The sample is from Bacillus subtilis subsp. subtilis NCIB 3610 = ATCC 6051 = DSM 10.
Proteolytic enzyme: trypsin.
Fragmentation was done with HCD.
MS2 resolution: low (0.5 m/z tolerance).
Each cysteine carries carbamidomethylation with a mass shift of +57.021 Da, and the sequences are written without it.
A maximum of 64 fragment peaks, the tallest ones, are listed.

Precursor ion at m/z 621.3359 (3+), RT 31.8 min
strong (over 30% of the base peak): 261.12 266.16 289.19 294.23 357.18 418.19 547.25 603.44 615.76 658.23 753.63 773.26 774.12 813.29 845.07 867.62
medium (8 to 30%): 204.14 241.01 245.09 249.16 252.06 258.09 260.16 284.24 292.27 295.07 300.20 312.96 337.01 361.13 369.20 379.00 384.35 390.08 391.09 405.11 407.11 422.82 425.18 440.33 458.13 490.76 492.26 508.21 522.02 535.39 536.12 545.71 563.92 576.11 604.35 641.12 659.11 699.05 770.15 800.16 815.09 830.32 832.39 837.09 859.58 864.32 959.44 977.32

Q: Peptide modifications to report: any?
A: No, none.

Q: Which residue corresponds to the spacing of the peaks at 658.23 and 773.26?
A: Gap: 115.03 | Match: aspartate (D) | Residue mass: 115.03

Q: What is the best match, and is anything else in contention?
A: RVTWDDLYGDRKPLK
ID confidence: high

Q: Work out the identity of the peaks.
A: 260.16 -> y2 | 813.29 -> y7 | 407.11 -> y7++ | 658.23 -> b5 | 773.26 -> b6 | 959.44 -> y8-NH3 | 357.18 -> y3 or b3 | 753.63 -> y12++ or b12++ | 659.11 -> b5 13C | 774.12 -> b6 13C